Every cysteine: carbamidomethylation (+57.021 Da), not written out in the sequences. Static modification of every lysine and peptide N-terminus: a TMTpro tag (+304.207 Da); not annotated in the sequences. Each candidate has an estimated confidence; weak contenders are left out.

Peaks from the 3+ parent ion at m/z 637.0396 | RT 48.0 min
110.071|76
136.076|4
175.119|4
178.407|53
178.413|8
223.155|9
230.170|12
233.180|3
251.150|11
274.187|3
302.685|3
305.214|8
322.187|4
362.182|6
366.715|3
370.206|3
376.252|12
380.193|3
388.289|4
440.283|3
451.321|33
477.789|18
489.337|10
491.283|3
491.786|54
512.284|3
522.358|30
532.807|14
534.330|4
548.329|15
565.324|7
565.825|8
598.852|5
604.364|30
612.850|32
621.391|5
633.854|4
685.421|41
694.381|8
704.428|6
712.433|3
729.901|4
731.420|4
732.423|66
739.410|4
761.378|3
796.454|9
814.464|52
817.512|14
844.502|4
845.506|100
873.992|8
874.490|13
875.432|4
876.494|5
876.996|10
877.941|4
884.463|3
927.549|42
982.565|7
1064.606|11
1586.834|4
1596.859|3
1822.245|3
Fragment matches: 451.32 = y1, 522.36 = y2, 685.42 = y3, 814.46 = y4, 927.55 = y5, 1064.61 = y6, 532.81 = y6^2+, 376.25 = b1, 489.34 = b2, 604.36 = b3, 732.42 = b4, 845.51 = b5, 982.57 = b6, 491.79 = b6^2+, 548.33 = b7^2+, 612.85 = b8^2+, 694.38 = b9^2+, 729.90 = b10^2+, 796.45 = y4-18, 704.43 = a4, 817.51 = a5, 223.16 = LH-28 internal, 251.15 = LH internal, 362.18 = HLE-18 internal, 380.19 = HLE internal, 110.07 = imm H, 136.08 = imm Y, 305.21 = whole tag
Call: AIDQLHLEYAK - very high, 99%
Modifications: only the fixed ones
Elemental formula: C75[13C]14H143N17[15N]4O24
Theoretical neutral mass: 1908.0966 Da
Error: +0.2 ppm
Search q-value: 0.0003
Source protein: Alpha-actinin-4 (ACTN4, O43707)
Measured neutral mass: 1908.097 Da
Peptide ends: one end was not made by the enzyme

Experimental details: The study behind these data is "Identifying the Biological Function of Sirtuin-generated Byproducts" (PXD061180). Organism(s): Homo sapiens. The sample: strain: HCT116; material: cell lysate; extract: soluble fraction after 48-58 °C heat gradient; multiplexed treatments: water control, O-acetyl-ADP-ribose, ADP-ribose, nicotinamide, NAD, AMP (1 mM each). Enzyme: trypsin. The spectra come from Orbitrap Fusion Lumos, and fragmentation was by HCD.